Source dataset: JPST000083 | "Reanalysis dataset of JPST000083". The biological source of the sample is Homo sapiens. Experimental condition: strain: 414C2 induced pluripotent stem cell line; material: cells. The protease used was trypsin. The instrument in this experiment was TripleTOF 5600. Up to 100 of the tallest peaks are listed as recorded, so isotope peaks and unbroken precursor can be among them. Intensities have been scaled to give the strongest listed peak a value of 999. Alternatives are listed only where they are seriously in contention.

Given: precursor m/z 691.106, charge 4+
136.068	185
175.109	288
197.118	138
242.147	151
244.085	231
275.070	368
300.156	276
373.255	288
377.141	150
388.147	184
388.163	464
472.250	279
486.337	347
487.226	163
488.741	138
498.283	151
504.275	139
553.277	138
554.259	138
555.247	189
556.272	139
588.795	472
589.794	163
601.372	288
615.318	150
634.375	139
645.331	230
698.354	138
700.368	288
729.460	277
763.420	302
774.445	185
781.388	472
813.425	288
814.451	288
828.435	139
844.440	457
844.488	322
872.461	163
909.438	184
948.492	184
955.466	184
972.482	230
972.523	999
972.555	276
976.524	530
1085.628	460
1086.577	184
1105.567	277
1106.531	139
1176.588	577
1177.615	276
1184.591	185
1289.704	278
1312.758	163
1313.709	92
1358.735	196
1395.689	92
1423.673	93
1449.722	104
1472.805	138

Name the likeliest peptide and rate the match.
1. SDLRPMLYEAIC[Carbamidomethyl]NLLQDQDLVVR (confidence 99%)

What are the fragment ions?
  972.523 y8
  1176.588 b10
  588.795 b10^2
  388.163 int IC[Carbamidomethyl]N
  844.440 y7
  486.337 y4
  373.255 y3
  601.372 y5
  813.425 b7
  472.250 b4
  645.331 b11^2
  955.466 y8-NH3
  498.283 int LRPM
  488.741 b8^2
  553.277 b9^2